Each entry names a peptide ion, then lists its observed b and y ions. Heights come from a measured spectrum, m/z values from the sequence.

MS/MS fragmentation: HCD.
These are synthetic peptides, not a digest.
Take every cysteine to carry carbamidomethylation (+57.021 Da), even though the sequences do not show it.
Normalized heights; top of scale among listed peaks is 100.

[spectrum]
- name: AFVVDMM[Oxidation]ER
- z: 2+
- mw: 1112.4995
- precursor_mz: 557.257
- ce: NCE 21
m/z | интенсивность | отнесение
----- | ----- | -----
175.12 | 1 | y1
219.11 | 68 | b2
304.16 | 3 | y2
318.18 | 52 | b3
398.67 | 3 | y6^2+
417.25 | 14 | b4
448.20 | 35 | y7^2+
451.20 | 6 | y3
521.74 | 7 | y8^2+
532.28 | 4 | b5
582.24 | 12 | y4
663.32 | 2 | b6
697.26 | 69 | y5
796.33 | 100 | y6
810.35 | 1 | b7
895.40 | 63 | y7

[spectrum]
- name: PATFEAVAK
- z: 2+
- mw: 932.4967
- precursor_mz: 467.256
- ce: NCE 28
m/z | интенсивность | отнесение
----- | ----- | -----
147.11 | 16 | y1
169.10 | 56 | b2
218.15 | 20 | y2
270.14 | 15 | b3
317.22 | 6 | y3
332.69 | 1 | y6^2+
383.21 | 2 | y7^2+
388.26 | 9 | y4
417.21 | 3 | b4
517.30 | 11 | y5
546.26 | 5 | b5
617.29 | 13 | b6
664.37 | 24 | y6
716.36 | 6 | b7
765.41 | 100 | y7
787.40 | 2 | b8
836.45 | 59 | y8

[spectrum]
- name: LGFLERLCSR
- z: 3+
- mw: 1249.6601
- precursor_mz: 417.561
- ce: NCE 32
m/z | интенсивность | отнесение
----- | ----- | -----
171.11 | 4 | b2
175.12 | 5 | y1
262.15 | 2 | y2
318.18 | 2 | b3
346.19 | 7 | y5^2+
410.71 | 7 | y6^2+
415.25 | 1 | b7^2+
422.18 | 3 | y3
467.25 | 17 | y7^2+
535.27 | 5 | y4
540.78 | 26 | y8^2+
569.30 | 100 | y9^2+
691.37 | 1 | y5
716.41 | 1 | b6
820.41 | 1 | y6

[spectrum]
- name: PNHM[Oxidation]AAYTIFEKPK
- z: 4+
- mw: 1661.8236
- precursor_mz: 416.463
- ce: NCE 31
m/z | интенсивность | отнесение
----- | ----- | -----
147.11 | 21 | y1
175.08 | 4 | b3^2+
212.10 | 5 | b2
244.17 | 97 | y2
248.60 | 15 | b4^2+
284.12 | 29 | b5^2+
319.64 | 43 | b6^2+
324.69 | 29 | y5^2+
349.16 | 16 | b3
372.26 | 35 | y3
381.23 | 3 | y6^2+
401.17 | 29 | b7^2+
431.76 | 2 | y7^2+
451.69 | 26 | b8^2+
496.20 | 7 | b4
501.30 | 50 | y4
513.29 | 3 | y8^2+
548.81 | 2 | y9^2+
567.23 | 11 | b5
638.27 | 44 | b6
648.37 | 100 | y5
761.46 | 10 | y6
801.33 | 25 | b7
862.50 | 5 | y7
902.38 | 11 | b8